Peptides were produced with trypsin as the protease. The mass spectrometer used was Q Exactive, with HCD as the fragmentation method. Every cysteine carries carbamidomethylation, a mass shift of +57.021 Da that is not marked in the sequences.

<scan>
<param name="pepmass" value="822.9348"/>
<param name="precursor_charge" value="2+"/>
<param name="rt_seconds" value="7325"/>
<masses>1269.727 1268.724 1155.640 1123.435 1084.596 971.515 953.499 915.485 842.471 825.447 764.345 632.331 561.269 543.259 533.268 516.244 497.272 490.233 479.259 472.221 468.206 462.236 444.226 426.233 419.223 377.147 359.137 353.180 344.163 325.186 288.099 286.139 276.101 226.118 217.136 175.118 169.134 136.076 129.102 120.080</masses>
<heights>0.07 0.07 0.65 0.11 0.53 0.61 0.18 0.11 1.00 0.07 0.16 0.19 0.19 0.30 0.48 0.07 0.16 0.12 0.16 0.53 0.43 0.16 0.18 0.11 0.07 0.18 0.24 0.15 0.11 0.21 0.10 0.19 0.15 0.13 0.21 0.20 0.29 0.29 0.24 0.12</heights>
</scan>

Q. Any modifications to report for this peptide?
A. Yes. Modification(s): oxidation on M3.

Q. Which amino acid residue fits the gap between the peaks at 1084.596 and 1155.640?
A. gap=71.044; residue=alanine (A); residue mass=71.037

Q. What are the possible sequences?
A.
1. AGM(+15.99)TLAIEPIVNQGSK (confident, 99%)

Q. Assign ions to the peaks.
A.
y(1)-H2O	129.102
b(3)	276.101
b(4)-H2O	359.137
b(4)	377.147
y(4)	419.223
b(5)-CH4SO	426.233
a(5)	462.236
b(5)-H2O	472.221
b(5)	490.233
b(6)-CH4SO	497.272
y(5)-NH3	516.244
y(5)	533.268
b(6)-H2O	543.259
b(6)	561.269
y(6)	632.331
y(8)-NH3	825.447
y(8)	842.471
y(9)-H2O	953.499
y(9)	971.515
y(10)	1084.596
y(11)	1155.640
y(12)	1268.724
y(12) iso1	1269.727